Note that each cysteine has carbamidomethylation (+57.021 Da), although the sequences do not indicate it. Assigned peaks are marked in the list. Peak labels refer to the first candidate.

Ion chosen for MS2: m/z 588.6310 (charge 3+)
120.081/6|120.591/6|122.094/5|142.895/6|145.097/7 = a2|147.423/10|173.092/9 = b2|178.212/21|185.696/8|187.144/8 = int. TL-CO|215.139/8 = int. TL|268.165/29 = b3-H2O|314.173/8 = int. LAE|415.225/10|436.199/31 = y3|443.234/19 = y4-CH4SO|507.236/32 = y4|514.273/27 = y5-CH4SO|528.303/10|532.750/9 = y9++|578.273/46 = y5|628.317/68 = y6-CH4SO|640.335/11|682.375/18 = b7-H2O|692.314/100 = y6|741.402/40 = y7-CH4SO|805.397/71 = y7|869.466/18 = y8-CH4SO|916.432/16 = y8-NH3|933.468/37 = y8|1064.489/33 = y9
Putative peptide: ATLAETLMQLNAANM(ox)R, 0.99
PTMs: oxidation on M15; Chemical formula: C72H126N22O25S2; Error: +0.3 ppm; Measured neutral mass: 1762.871 Da; Order taken from the database: A1-T2, L3-L7, N14-R16

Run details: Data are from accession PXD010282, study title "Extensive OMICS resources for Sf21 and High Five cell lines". Species in the dataset: Spodoptera frugiperda and Trichoplusia ni. The sample: strain: High Five; material: cells; extract: tryptic peptides, high pH reversed-phase prefractionated; method: MaxQuant Andromeda peak list, HCD FTMS. The peptides come from proteins digested with trypsin. Peaks come from MaxQuant's processed lists, in which most multiply charged fragments are given as 1+.